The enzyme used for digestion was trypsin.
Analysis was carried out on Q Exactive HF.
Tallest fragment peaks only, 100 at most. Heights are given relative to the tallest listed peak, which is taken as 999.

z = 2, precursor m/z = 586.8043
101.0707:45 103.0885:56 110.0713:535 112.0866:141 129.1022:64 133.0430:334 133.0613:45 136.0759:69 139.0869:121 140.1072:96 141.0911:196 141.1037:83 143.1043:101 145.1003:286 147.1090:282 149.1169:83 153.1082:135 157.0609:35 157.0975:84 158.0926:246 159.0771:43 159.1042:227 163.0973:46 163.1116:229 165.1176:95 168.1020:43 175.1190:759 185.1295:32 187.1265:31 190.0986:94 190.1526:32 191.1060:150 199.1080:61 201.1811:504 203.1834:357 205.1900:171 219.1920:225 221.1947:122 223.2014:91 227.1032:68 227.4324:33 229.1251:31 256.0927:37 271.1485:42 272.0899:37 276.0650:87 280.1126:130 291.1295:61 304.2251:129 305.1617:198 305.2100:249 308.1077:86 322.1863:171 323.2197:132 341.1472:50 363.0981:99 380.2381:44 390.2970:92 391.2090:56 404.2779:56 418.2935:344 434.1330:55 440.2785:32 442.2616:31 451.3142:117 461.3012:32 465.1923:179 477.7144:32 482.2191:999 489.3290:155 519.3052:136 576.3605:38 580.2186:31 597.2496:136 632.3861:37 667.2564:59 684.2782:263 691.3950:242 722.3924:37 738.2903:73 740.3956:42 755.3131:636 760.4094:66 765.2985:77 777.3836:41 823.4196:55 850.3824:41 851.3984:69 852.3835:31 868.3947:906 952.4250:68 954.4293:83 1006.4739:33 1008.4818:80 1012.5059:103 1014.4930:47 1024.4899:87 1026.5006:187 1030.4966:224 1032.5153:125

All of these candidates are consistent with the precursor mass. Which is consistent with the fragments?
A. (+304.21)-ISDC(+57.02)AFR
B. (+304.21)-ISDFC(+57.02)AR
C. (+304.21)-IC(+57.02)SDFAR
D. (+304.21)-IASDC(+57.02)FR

Best fit: D
Match counts for b and y ions: 4 for A, 3 for B, 3 for C and 10 for D.

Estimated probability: 0.99
Labelled peaks: y1 at 175.1190; y2 at 322.1863; y3 at 482.2191; y4 at 597.2496; y5 at 684.2782; y6 at 755.3131; b1 at 418.2935; b2 at 489.3290; b3 at 576.3605; b4 at 691.3950; y1-NH3 at 158.0926; y2-NH3 at 305.1617; y3-NH3 at 465.1923; y4-NH3 at 580.2186; y5-NH3 at 667.2564; y6-NH3 at 738.2903; a1 at 390.2970; internal SDC(+57.02) at 363.0981; internal ASDC(+57.02) at 434.1330; imm(R-NH3) at 112.0866; imm(C(cam)) at 133.0430; intact tag at 305.2100